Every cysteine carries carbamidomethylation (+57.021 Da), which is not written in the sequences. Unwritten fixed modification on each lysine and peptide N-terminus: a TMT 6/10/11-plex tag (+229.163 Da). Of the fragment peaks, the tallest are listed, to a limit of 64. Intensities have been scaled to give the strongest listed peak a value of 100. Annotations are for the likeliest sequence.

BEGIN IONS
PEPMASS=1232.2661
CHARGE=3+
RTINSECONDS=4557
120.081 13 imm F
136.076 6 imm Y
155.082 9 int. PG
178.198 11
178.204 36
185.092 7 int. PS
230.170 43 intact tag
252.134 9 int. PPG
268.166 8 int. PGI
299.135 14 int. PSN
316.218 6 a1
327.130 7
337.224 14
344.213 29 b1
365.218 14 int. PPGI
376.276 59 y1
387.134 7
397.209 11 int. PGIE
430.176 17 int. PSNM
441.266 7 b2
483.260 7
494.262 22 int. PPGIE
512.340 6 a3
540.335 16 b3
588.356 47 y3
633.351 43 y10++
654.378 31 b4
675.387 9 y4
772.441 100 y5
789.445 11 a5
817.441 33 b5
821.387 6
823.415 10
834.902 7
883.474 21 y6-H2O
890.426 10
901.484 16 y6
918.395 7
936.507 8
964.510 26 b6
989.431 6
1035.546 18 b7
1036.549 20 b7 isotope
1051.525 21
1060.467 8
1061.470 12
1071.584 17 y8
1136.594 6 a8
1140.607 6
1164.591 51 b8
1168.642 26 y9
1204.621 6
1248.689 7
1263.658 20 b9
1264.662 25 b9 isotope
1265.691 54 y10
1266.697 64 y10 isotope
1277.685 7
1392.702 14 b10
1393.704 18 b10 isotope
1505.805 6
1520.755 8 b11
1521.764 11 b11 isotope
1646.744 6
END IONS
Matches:
- NPVNYFAEVEQM(ox)AFDPSNMPPGIEPSPDK | 0.60
- NPVNYFAEVEQMAFDPSNM(ox)PPGIEPSPDK | 0.40
The peaks do not settle the modification site.
Protein: Catalase (Cat, P24270)
Position in protein: 321-349
Neutral mass: 3693.776 Da

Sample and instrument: The sample was obtained from Mus musculus. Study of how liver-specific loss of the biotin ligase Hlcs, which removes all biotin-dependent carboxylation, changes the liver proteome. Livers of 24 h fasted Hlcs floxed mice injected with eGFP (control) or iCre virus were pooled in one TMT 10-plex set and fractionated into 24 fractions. Recorded for this sample: run type: fraction series; material: liver; genotype: Hlcs floxed; time: 24 h fasted; tmt mix: eGFP-injected control and iCre-injected Hlcs liver knockout; fraction: 3. The digestion used trypsin. The measurements used Orbitrap Fusion Lumos as the mass spectrometer and HCD for fragmentation.